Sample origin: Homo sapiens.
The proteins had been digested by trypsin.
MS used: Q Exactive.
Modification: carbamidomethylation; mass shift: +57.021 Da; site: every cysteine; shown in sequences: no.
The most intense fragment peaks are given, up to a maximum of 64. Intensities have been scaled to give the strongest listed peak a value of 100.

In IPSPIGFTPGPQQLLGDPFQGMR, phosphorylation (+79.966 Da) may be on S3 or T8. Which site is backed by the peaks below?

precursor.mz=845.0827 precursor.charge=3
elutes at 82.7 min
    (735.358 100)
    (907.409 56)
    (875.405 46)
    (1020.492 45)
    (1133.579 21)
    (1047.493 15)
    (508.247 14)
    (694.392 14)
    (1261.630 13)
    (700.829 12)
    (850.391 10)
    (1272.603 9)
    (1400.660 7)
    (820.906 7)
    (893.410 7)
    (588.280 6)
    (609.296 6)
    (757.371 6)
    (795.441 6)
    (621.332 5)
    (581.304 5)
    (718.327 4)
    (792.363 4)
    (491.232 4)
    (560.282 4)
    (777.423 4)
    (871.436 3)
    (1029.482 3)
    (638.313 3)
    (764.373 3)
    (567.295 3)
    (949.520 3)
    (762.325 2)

The peptide is IPS[Phospho]PIGFTPGPQQLLGDPFQGMR, with the modification on S3. The ions b5 at 588.280, b7 at 792.363 and y16²⁺ at 871.436 fit S3 and not T8.

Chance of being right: 98%
Ion assignments: 491.232 [y4]; 508.247 [int(PGPQQ)]; 560.282 [a5]; 567.295 [y10²⁺]; 588.280 [b5]; 621.332 [int(PGPQQL)]; 638.313 [y5]; 694.392 [b7-H3PO4]; 718.327 [y6-NH3]; 735.358 [y6]; 764.373 [a7]; 792.363 [b7]; 795.441 [b8-H3PO4]; 820.906 [y15²⁺]; 850.391 [y7]; 871.436 [y16²⁺]; 875.405 [b8-H2O]; 893.410 [b8]; 907.409 [y8]; 949.520 [b10-H3PO4]; 1020.492 [y9]; 1029.482 [b10-H2O]; 1047.493 [b10]; 1133.579 [y10]; 1261.630 [y11]; 1272.603 [b12]; 1400.660 [b13]